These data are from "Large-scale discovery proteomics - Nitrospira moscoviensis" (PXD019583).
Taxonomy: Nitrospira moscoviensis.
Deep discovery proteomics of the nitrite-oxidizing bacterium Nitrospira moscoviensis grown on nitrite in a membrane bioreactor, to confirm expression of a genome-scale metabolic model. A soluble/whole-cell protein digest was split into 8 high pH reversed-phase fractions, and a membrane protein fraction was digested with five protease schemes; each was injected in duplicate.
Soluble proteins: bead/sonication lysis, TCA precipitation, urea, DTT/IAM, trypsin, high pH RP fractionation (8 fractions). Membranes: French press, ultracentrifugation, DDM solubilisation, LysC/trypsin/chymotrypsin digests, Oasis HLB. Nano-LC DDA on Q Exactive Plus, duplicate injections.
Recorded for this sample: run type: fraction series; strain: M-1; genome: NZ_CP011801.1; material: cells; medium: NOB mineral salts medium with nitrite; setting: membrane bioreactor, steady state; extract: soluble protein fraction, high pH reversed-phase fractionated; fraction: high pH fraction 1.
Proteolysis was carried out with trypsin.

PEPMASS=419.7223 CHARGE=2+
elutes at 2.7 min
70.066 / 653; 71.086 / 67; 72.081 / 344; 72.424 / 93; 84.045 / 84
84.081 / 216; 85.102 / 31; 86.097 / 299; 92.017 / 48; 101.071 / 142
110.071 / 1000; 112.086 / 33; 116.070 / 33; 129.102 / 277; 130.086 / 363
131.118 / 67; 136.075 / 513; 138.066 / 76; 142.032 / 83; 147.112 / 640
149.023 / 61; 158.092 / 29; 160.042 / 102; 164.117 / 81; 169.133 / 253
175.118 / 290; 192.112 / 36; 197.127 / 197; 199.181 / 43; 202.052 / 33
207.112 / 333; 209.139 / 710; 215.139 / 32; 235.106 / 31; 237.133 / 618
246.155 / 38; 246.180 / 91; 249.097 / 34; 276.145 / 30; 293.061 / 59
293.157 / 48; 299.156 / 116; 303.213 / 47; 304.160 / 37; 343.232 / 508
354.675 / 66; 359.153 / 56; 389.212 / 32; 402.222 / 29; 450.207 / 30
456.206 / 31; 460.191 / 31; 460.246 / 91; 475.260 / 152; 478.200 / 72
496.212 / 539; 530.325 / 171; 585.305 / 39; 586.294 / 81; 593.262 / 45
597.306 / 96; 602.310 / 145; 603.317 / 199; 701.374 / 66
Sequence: HVGSDPVK [very high]
Calculated monoisotopic mass: 837.4345 Da; Precursor error: -5.3 ppm; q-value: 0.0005; From protein: RNA polymerase sigma factor SigA (rpoD, A0A0K2G9K6); Protein's organism: Nitrospira moscoviensis; Order taken from the database: G3-D5
Labelled peaks:
70.066 / 653 imm. P; 71.086 / 67 n/a; 72.081 / 344 imm. V; 72.424 / 93 n/a; 84.045 / 84 n/a
84.081 / 216 imm. K-NH3; 85.102 / 31 n/a; 86.097 / 299 n/a; 92.017 / 48 n/a; 101.071 / 142 n/a
110.071 / 1000 imm. H; 112.086 / 33 n/a; 116.070 / 33 n/a; 129.102 / 277 y_1-H2O; 130.086 / 363 y_1-NH3
131.118 / 67 n/a; 136.075 / 513 n/a; 138.066 / 76 n/a; 142.032 / 83 n/a; 147.112 / 640 y_1
149.023 / 61 n/a; 158.092 / 29 n/a; 160.042 / 102 n/a; 164.117 / 81 n/a; 169.133 / 253 int. PV-CO
175.118 / 290 n/a; 192.112 / 36 n/a; 197.127 / 197 int. PV; 199.181 / 43 n/a; 202.052 / 33 n/a
207.112 / 333 n/a; 209.139 / 710 a_2; 215.139 / 32 n/a; 235.106 / 31 n/a; 237.133 / 618 b_2
246.155 / 38 n/a; 246.180 / 91 y_2; 249.097 / 34 n/a; 276.145 / 30 b_3-H2O; 293.061 / 59 n/a
293.157 / 48 n/a; 299.156 / 116 n/a; 303.213 / 47 n/a; 304.160 / 37 n/a; 343.232 / 508 y_3
354.675 / 66 n/a; 359.153 / 56 int. VGSD; 389.212 / 32 n/a; 402.222 / 29 n/a; 450.207 / 30 n/a
456.206 / 31 n/a; 460.191 / 31 n/a; 460.246 / 91 n/a; 475.260 / 152 n/a; 478.200 / 72 b_5-H2O
496.212 / 539 b_5; 530.325 / 171 n/a; 585.305 / 39 n/a; 586.294 / 81 n/a; 593.262 / 45 b_6
597.306 / 96 n/a; 602.310 / 145 y_6; 603.317 / 199 n/a; 701.374 / 66 y_7